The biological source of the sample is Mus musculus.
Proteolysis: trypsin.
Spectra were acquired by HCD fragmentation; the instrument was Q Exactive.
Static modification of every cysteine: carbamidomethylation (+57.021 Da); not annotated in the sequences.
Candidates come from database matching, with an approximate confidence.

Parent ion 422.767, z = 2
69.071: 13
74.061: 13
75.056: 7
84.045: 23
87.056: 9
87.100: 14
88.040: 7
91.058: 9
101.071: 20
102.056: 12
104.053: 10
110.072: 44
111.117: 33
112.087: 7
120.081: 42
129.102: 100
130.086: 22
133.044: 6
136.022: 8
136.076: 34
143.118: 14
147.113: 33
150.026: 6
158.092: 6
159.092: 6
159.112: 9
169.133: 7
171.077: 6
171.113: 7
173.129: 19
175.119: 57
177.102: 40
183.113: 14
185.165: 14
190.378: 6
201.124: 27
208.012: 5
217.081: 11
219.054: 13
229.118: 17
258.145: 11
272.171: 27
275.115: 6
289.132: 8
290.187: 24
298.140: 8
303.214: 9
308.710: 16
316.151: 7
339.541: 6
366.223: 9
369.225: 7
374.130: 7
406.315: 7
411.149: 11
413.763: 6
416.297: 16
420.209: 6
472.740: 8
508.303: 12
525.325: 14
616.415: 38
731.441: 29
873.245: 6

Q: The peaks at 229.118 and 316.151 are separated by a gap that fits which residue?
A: A residue mass of 87.032, that of serine (S), matches the observed gap of 87.033.

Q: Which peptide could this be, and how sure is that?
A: {"LDSLLKR": 0.98}

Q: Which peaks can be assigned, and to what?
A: 88.040 (imm. D) | 112.087 (imm. R-NH3) | 158.092 (y1-NH3) | 175.119 (y1) | 201.124 (a2) | 229.118 (b2) | 298.140 (b3-H2O) | 303.214 (y2) | 308.710 (y5++) | 316.151 (b3) | 366.223 (y6++) | 413.763 (precursor-H2O++) | 416.297 (y3) | 616.415 (y5) | 731.441 (y6)

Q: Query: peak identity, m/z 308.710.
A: m/z 308.710 is labelled y5++, which refers to the last 5 residues (SLLKR), charge 2+.

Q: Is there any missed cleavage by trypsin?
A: Missed cleavage count: 1; located after K6.

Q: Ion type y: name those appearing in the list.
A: y1, y2, y3, y5 and y6.